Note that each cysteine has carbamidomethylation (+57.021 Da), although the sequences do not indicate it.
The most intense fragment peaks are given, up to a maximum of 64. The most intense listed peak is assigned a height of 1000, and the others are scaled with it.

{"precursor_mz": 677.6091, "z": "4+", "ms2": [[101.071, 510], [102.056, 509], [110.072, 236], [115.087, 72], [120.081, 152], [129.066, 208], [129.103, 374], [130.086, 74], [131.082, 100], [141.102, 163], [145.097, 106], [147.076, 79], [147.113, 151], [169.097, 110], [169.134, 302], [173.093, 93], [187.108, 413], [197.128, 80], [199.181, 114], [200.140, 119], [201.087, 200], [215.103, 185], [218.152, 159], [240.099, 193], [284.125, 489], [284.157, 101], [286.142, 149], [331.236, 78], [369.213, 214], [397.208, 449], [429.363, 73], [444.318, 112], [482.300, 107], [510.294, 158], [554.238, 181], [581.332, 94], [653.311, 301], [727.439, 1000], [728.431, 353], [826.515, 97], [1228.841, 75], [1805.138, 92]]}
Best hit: DVAMHVAAM[Oxidation]KPVSLSAEQVPADLIAK
Certainty: 90%
Close rivals: none found
Chemical formula: C118H199N31O37S2
Monoisotopic mass: 2706.4085 Da
Mass error: -0.4 ppm
Bond coverage: 10 of 25
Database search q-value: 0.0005
Measured neutral mass: 2706.407 Da
Order taken from the database: D1-V2, M4-H5, A7-Q18, P20-D22
Marked peaks: 101.071 -> immonium Q, 102.056 -> immonium E, 110.072 -> immonium H, 129.103 -> y1-H2O+, 130.086 -> y1-NH3+, 147.113 -> y1+, 187.108 -> a2+, 200.140 -> y2-H2O+, 215.103 -> b2+, 218.152 -> y2+, 284.125 -> internal-PAD, 286.142 -> b3+, 331.236 -> y3+, 397.208 -> internal-PADL, 444.318 -> y4+, 510.294 -> internal-PADLI, 554.238 -> b5+, 581.332 -> internal-PADLIA, 653.311 -> b6+, 727.439 -> y7+, 826.515 -> y8+

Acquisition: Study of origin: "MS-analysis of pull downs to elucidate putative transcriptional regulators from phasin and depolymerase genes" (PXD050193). This one is from Cupriavidus necator H16. Experimental condition: strain: Re2058/pCB113 (derived from H16); material: promoter pull-down eluate from crude protein extract; medium: mineral salts medium with canola oil and urea; treatment: promoter DNA pull-down. Protease: trypsin. Instrument | Q Exactive HF. Processing: isotope clusters collapsed and converted to charge 1; other peaks left as measured.